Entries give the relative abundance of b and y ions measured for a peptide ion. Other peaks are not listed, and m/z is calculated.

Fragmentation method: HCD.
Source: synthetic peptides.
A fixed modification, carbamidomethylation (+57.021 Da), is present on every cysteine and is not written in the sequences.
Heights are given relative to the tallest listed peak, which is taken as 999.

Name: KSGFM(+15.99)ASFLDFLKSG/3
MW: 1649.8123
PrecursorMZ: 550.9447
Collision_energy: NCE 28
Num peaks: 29
163.071 132 y2+
273.156 22 b3+
276.163 55 y5++
284.133 189 b5++
291.166 308 y3+
319.652 40 b6++
333.676 54 y6++
363.168 206 b7++
390.219 89 y7++
404.250 286 y4+
420.224 68 b4+
436.702 41 b8++
463.753 22 y8++
493.244 47 b9++
550.758 58 b10++
551.319 570 y5+
567.260 96 b5+
638.297 178 b6+
666.346 999 y6+
725.329 335 b7+
779.430 343 y7+
788.397 16 b14++
872.397 803 b8+
926.498 186 y8+
985.481 88 b9+
1013.530 38 y9+
1100.508 87 b10+
1247.577 24 b11+
1360.661 35 b12+

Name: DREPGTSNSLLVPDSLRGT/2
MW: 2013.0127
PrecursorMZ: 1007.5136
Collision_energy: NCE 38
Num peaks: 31
272.135 241 b2+
333.188 61 y3+
401.178 255 b3+
446.272 50 y4+
472.707 58 b9++
529.249 19 b10++
533.304 999 y5+
555.252 21 b5+
585.791 15 b11++
635.325 16 b12++
648.331 35 y6+
656.300 14 b6+
745.384 576 y7+
807.428 37 y16++
844.452 157 y8+
857.375 34 b8+
919.474 116 b17++
944.407 91 b9+
947.984 54 b18++
950.000 535 y18++
957.536 188 y9+
1057.491 115 b10+
1070.620 75 y10+
1157.652 65 y11+
1170.575 138 b11+
1269.643 154 b12+
1271.695 36 y12+
1358.727 42 y13+
1366.696 38 b13+
1481.723 100 b14+
1613.849 25 y16+

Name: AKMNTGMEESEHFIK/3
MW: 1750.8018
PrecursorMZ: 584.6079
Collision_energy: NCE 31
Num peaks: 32
147.113 849 y1+
200.139 968 b2+
260.197 377 y2+
272.666 134 y4++
302.150 63 b6++
331.180 268 b3+
380.703 299 y6++
407.265 446 y3+
445.223 270 b4+
445.224 270 y7++
509.746 143 y8++
544.324 606 y4+
575.266 154 y9++
603.292 421 b6+
603.777 235 y10++
654.300 487 y11++
673.367 213 y5+
711.322 464 y12++
734.332 431 b7+
746.813 283 b13++
760.399 976 y6+
776.842 999 y13++
803.355 110 b14++
840.890 111 y14++
863.375 229 b8+
889.441 835 y7+
992.418 56 b9+
1018.484 883 y8+
1149.525 166 y9+
1206.546 350 y10+
1208.492 139 b11+
1307.594 187 y11+

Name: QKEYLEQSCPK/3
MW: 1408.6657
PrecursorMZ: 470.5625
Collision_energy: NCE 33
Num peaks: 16
147.113 389 y1+
244.166 999 y2+
246.118 19 y4++
257.161 29 b2+
386.203 63 b3+
404.196 230 y3+
491.228 606 y4+
512.742 22 y8++
549.267 107 b4+
619.287 468 y5+
641.311 46 y10++
662.351 40 b5+
748.329 378 y6+
791.393 40 b6+
861.413 63 y7+
1024.477 29 y8+

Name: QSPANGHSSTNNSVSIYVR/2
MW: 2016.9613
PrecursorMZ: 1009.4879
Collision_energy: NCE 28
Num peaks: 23
175.119 150 y1+
216.098 29 b2+
437.251 206 y3+
498.231 29 b5+
550.335 34 y4+
555.252 26 b6+
637.367 209 y5+
692.311 42 b7+
732.365 83 y13++
760.876 85 y14++
779.343 34 b8+
817.898 46 y15++
823.467 28 y7+
901.943 999 y17++
937.510 47 y8+
945.459 103 y18++
1051.553 33 y9+
1152.601 121 y10+
1239.633 170 y11+
1326.665 240 y12+
1381.609 31 b14+
1463.724 49 y13+
1520.745 82 y14+

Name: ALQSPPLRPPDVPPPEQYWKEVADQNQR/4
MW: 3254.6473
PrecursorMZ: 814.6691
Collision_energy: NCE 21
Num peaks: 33
185.128 141 b2+
313.187 254 b3+
400.219 273 b4+
417.220 7 y3+
432.259 9 b8++
497.272 18 b5+
545.279 26 y4+
629.971 7 y15+++
636.359 30 b12++
660.306 9 y5+
662.322 166 y16+++
684.885 10 b13++
707.409 7 b7+
731.343 13 y6+
782.879 15 y12++
798.389 29 y20+++
809.422 25 b21+++
850.423 23 y21+++
863.510 14 b8+
888.117 6 y22+++
895.926 22 y14++
904.466 7 b24+++
920.468 127 y23+++
944.453 62 y15++
947.152 15 b25+++
952.819 999 y24+++
981.830 867 y25+++
992.979 87 y16++
1024.516 156 y26+++
1042.513 28 y17++
1087.549 13 y9+
1197.080 10 y20++
1271.711 21 b12+

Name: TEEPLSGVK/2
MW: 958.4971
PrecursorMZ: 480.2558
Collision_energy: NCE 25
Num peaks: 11
147.113 39 y1+
231.098 782 b2+
300.689 72 y6++
303.203 47 y3+
360.140 191 b3+
390.235 96 y4+
429.732 14 y8++
503.319 36 y5+
600.372 888 y6+
729.414 999 y7+
858.457 111 y8+